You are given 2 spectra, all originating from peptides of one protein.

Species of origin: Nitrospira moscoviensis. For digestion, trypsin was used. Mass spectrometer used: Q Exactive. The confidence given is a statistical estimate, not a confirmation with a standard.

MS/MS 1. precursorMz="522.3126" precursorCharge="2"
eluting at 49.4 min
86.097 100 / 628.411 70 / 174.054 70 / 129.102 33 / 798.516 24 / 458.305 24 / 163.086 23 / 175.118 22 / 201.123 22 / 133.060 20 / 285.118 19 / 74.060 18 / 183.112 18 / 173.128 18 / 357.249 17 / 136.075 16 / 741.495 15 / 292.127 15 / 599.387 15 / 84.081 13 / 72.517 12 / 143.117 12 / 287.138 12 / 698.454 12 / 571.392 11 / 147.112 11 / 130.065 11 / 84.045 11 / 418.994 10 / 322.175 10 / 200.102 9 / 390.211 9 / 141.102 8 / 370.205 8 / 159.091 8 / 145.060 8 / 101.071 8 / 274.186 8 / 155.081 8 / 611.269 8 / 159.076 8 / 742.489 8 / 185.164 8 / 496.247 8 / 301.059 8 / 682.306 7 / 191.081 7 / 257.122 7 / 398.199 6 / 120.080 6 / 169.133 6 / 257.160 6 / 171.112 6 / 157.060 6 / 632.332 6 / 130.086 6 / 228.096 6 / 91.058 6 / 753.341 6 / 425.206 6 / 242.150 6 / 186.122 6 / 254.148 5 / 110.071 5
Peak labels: y1 = 175.118; y2 = 274.186; y4 = 458.305; y5 = 571.392; y6 = 628.411; y7 = 741.495; y8 = 798.516; b2 = 145.060; y2-NH3 = 257.160; b3-H2O = 228.096; b4-H2O = 285.118; b5-H2O = 398.199; GLA internal = 242.150; immonium T = 74.060; immonium L/I = 86.097
Putative IDs:
#1 SGTGLGLAIVR | firm, 99%

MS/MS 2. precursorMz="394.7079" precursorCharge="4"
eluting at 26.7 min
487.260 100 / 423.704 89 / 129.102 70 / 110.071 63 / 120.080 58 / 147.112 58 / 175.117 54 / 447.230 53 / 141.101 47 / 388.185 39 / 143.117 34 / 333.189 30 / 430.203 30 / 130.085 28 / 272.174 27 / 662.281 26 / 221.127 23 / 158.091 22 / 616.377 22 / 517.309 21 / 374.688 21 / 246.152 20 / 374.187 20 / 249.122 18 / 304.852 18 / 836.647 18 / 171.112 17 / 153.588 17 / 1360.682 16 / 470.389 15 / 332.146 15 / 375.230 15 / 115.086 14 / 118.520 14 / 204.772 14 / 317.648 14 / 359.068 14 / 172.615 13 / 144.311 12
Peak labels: y1 = 175.117; y2 = 246.152; y3 = 333.189; y4 = 447.230; b6 = 662.281; b7²⁺ = 388.185; b8²⁺ = 423.704; y1-NH3 = 158.091; y4-NH3 = 430.203; immonium H = 110.071
Putative IDs:
#1 MQHAGHIALAVNSAR | firm, 99%

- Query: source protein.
  histidine kinase (NITMOv2_1112, A0A0K2G9B4).

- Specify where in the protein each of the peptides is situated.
  MQHAGHIALAVNSAR (173-187), SGTGLGLAIVR (731-741).

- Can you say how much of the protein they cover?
  In residues: 26 of 769, or 3%.